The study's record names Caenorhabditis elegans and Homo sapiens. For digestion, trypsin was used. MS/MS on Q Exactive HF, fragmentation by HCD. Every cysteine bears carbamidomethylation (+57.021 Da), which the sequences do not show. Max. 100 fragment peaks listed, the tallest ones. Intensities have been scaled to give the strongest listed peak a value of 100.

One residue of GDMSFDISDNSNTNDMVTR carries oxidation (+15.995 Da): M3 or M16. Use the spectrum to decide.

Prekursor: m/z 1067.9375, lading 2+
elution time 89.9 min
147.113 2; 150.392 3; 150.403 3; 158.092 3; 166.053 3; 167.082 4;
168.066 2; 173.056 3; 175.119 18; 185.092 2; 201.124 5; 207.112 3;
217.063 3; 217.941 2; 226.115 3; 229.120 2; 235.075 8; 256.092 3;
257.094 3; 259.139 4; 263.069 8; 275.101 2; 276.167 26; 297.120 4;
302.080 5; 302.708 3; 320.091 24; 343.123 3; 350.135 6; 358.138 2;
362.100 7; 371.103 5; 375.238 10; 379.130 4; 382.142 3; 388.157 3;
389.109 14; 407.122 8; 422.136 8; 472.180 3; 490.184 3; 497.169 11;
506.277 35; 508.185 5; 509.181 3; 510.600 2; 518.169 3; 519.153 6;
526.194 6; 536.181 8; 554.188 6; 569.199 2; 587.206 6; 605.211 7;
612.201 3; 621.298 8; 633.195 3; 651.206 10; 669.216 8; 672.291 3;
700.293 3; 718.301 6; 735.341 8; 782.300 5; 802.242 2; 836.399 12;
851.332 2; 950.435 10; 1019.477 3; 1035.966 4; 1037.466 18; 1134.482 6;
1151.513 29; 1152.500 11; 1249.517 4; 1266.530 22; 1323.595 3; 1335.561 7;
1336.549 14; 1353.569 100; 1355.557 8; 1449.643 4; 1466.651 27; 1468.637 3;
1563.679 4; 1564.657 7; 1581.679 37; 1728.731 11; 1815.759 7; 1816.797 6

The modified residue is M3: GDM[+15.9949]SFDISDNSNTNDMVTR. y4 at 506.277, y12 at 1353.569 and y14 at 1581.679 will fit M3 but will not fit M16.

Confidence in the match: 99%
Assigned peaks: 158.092 -> y1-NH3 | 173.056 -> b2 | 175.119 -> y1 | 201.124 -> int IS | 217.063 -> int M[+15.9949]S-H2O | 229.120 -> int DI | 235.075 -> int M[+15.9949]S | 256.092 -> b3-CH4SO | 259.139 -> y2-NH3 | 263.069 -> int DM[+15.9949] | 276.167 -> y2 | 302.080 -> b3-H2O | 320.091 -> b3 | 343.123 -> b4-CH4SO | 350.135 -> int SFD | 375.238 -> y3 | 379.130 -> a4 | 382.142 -> int M[+15.9949]SF | 389.109 -> b4-H2O | 407.122 -> b4 | 497.169 -> int DM[+15.9949]SF | 506.277 -> y4 | 526.194 -> a5 | 536.181 -> b5-H2O | 554.188 -> b5 | 621.298 -> y5 | 651.206 -> b6-H2O | 669.216 -> b6 | 718.301 -> b7-CH4SO | 735.341 -> y6 | 782.300 -> b7 | 836.399 -> y7 | 851.332 -> b8-H2O | 950.435 -> y8 | 1037.466 -> y9 | 1134.482 -> y10-NH3 | 1151.513 -> y10 | 1249.517 -> y11-NH3 | 1266.530 -> y11 | 1335.561 -> y12-H2O | 1336.549 -> y12-NH3 | 1353.569 -> y12 | 1449.643 -> y13-NH3 | 1466.651 -> y13 | 1563.679 -> y14-H2O | 1564.657 -> y14-NH3 | 1581.679 -> y14 | 1728.731 -> y15 | 1815.759 -> y16